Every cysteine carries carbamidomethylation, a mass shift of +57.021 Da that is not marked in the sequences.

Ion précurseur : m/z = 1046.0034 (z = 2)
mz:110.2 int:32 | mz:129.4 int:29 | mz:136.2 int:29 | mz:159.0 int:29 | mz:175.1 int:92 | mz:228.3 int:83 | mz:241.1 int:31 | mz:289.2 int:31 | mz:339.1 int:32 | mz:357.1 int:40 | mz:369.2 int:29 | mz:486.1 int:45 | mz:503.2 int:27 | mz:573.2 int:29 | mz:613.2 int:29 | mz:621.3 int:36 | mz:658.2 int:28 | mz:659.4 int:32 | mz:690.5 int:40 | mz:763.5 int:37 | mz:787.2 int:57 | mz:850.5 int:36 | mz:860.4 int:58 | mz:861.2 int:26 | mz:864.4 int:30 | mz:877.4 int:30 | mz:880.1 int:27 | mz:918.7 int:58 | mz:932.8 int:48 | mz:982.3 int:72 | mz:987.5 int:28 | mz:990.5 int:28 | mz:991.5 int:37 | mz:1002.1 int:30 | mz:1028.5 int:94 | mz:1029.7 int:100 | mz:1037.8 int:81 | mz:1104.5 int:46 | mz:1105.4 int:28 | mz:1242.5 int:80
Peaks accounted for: 175.1 y1 +R, 289.2 y2 +N, 659.4 y5 +QLE, 877.4 y6 +W(diox), 990.5 y7 +L, 1104.5 y8 +N, 621.3 y9²⁺ +H, 932.8 y14²⁺, 228.3 b2 +VQ, 850.5 b7, 987.5 b8 +H, 110.2 immonium H, 1105.4 y8 M+1
Putative peptide: VQEQLDHHNLW(diox)QLENR
Estimated probability: 0.90
Mods: dioxidation on W11 | Elemental formula: C89H135N29O30 | Mass error: -0.3 ppm | Backbone bonds with an ion: 8 of 15 | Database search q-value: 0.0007 | Order not fixed by the main ion series: V1-Q2, E3-H7, Q12-E14

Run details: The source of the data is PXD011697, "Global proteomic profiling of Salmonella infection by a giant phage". Conditions of this sample: organism: Salmonella enterica serovar Typhimurium; material: cells; medium: M9CA medium with glucose. Digestion of the proteins employed trypsin. The instrument was Orbitrap Fusion Lumos. Low-resolution MS/MS; allow 0.5 m/z on fragment masses.